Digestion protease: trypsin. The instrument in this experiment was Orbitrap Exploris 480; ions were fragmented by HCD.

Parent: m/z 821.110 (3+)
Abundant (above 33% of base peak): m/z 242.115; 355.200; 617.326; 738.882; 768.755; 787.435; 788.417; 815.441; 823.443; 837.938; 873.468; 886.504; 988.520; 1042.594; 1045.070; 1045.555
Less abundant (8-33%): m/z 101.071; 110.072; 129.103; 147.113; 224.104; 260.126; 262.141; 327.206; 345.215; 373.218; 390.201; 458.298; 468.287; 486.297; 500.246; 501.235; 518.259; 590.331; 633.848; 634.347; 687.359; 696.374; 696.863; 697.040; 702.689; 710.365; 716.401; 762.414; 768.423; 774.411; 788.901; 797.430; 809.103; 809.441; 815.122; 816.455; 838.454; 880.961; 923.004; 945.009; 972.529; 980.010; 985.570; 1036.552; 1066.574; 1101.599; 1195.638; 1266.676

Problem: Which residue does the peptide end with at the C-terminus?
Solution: Lysine, written K.

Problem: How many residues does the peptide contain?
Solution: Its length is 23 residues.

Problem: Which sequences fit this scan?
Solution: ASTILSKDHLESHGVVAVVQQDK
Conf.: 0.99

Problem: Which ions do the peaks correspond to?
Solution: y1 at 147.113 | y2 at 262.141 | y3 at 390.201 | y4 at 518.259 | y5 at 617.326 | y6 at 716.401 | y7 at 787.435 | y8 at 886.504 | y9 at 985.570 | y10 at 1042.594 | y11 2+ at 590.331 | y12 at 1266.676 | y12 2+ at 633.848 | y15 2+ at 823.443 | y16 2+ at 880.961 | y17 2+ at 945.009 | y18 2+ at 988.520 | y19 2+ at 1045.070 | y20 2+ at 1101.599 | y21 3+ at 768.423 | y22 3+ at 797.430 | b3 at 260.126 | b5 at 486.297 | b8 at 816.455 | b11 at 1195.638 | b13 2+ at 710.365 | b14 2+ at 738.882 | b15 2+ at 788.417 | b16 2+ at 837.938 | b17 2+ at 873.468 | b18 2+ at 923.004 | b19 2+ at 972.529 | b20 2+ at 1036.552 | y1-H2O at 129.103 | y4-H2O at 500.246 | y4-NH3 at 501.235 | y18-NH3 2+ at 980.010 | b3-H2O at 242.115 | b4-H2O at 355.200 | b5-H2O at 468.287 | a5 at 458.298 | p-H2O 3+ at 815.122 | p-NH3 3+ at 815.441 | internal VVQ at 327.206 | immonium Q at 101.071 | immonium H at 110.072 | y12 2+ isotope at 634.347 | y21 3+ isotope at 768.755